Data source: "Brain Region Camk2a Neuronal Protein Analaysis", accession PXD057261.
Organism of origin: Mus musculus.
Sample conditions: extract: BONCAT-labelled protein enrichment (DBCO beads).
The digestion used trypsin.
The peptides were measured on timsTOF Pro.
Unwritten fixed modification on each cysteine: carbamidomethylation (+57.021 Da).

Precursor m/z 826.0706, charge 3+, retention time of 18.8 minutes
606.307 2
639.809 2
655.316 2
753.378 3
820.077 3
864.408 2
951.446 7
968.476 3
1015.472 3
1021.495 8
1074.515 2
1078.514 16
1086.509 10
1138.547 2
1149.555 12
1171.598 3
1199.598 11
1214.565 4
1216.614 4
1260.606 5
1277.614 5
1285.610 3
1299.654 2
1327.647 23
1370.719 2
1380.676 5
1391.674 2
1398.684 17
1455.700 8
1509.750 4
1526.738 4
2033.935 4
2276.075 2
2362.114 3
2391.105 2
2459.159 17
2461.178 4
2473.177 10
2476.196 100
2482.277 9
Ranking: {"LSELDDRADALQAGAS[-18.0106]QFETSAAK": "doubtful, 35%", "something else": "leaning, 65%"}
Neutral mass: 2475.190 Da
Matched peaks: 606.307: y6, 655.316: b12-H2O(2+), 753.378: y7, 820.077: precursor-H2O(3+), 864.408: y8-NH3, 951.446: y19-NH3(2+), 1015.472: b9, 1021.495: y10, 1078.514: y11, 1086.509: b10, 1138.547: y22(2+), 1149.555: y12, 1171.598: a11, 1199.598: b11, 1260.606: y13-NH3, 1277.614: y13, 1299.654: a12, 1327.647: b12, 1380.676: b13-H2O, 1398.684: b13, 1455.700: b14, 1526.738: b15, 2033.935: y20, 2276.075: y22, 2476.196: precursor